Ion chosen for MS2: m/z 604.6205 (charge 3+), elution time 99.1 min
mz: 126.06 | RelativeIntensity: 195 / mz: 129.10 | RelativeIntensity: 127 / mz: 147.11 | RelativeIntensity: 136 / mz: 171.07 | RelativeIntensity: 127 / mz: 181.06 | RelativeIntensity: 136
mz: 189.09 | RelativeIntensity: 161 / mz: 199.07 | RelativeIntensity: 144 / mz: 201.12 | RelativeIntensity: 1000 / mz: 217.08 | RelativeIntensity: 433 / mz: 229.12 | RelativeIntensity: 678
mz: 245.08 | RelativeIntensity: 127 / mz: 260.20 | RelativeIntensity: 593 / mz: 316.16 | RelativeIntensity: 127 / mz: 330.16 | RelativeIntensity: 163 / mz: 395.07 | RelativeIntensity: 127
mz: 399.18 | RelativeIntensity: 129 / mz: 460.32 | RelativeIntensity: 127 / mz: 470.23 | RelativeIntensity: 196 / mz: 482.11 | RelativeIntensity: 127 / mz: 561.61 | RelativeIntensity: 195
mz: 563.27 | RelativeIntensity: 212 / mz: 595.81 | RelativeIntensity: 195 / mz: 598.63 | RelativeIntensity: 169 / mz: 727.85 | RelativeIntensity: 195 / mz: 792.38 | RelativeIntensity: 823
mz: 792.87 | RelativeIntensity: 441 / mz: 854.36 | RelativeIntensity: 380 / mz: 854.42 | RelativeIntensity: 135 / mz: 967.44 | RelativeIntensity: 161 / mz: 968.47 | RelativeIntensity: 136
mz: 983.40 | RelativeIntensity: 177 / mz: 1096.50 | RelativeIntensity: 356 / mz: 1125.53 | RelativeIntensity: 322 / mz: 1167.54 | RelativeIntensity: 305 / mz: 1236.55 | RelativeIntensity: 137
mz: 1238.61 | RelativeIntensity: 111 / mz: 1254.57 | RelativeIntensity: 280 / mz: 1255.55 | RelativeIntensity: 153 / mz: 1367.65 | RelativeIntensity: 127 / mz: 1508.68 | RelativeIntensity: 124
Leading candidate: VESELSAIC[+305.0682]DSILK
Posterior probability: 0.85
Modified residues: glutathionylation on C9; Explained intensity: 52%; Cleavages seen: 7 of 13; Residues whose order the peaks leave open: V1-E2, S3-E4, I8-I12
Peak labels: a2 at 201.12 | y12++ at 792.38 | b2 at 229.12 | y2 at 260.20 | int. ES at 217.08 | y7 at 1096.50 | y8 at 1167.54 | y9 at 1254.57 | int. ES-CO at 189.09 | int. ES-H2O at 199.07 | y9-H2O at 1236.55 | y1 at 147.11 | y10 at 1367.65

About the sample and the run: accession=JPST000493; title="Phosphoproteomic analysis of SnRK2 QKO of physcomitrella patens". Sample conditions: organism: Physcomitrella patens. The digest was prepared with trypsin. Instrument for these spectra: TripleTOF 5600.